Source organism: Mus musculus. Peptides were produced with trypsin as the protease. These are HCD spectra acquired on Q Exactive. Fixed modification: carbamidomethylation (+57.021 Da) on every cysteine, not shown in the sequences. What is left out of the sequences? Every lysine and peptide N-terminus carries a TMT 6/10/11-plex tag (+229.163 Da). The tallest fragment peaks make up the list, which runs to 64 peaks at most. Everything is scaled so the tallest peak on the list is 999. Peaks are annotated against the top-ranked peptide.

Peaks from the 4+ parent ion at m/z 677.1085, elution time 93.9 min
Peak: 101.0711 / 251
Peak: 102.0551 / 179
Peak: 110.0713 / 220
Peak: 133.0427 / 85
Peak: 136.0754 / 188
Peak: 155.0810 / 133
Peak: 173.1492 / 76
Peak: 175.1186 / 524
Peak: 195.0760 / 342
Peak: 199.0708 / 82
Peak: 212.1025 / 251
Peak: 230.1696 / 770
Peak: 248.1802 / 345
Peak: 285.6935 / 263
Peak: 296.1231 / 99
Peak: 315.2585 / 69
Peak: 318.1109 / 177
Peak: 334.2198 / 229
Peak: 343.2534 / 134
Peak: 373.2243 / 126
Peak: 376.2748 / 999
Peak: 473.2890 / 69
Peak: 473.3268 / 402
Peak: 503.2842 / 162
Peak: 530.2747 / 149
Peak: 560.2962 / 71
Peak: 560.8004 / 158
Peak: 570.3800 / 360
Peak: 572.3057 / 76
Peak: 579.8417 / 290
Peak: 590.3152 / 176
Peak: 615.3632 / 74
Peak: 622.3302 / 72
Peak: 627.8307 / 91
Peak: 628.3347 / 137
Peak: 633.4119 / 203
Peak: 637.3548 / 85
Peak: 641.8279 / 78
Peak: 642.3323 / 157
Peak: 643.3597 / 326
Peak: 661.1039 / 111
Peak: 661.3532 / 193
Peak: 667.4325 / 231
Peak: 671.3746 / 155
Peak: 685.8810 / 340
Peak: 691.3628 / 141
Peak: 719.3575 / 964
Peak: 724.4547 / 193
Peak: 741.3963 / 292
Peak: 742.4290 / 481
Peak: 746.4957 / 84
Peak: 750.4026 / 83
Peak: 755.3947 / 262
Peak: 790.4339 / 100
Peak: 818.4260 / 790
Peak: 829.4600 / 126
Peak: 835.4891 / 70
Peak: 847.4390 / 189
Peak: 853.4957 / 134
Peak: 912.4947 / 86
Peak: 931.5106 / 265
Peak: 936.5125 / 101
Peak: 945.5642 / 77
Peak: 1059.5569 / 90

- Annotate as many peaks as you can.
  175.1186 y1 +R
945.5642 y6
473.2890 y6^2
579.8417 y8^2 +NV
637.3548 y9^2 +D
685.8810 y10^2 +P
750.4026 y11^2 +E
343.2534 b1 +I
503.2842 b2 +C
590.3152 b3 +S
719.3575 b4 +E
818.4260 b5 +V
931.5106 b6 +L
741.3963 y11-H2O^2
572.3057 b3-H2O
315.2585 a1
691.3628 a4
790.4339 a5
661.1039 precursor-CH4SO^4
101.0711 imm Q
102.0551 imm E
133.0427 imm C(cam)
230.1696 tag ion
661.3532 precursor-CH4SO^4 M+1

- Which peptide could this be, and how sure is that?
  ICSEVLQM(ox)EPDNVNALKDR (prob. 0.90)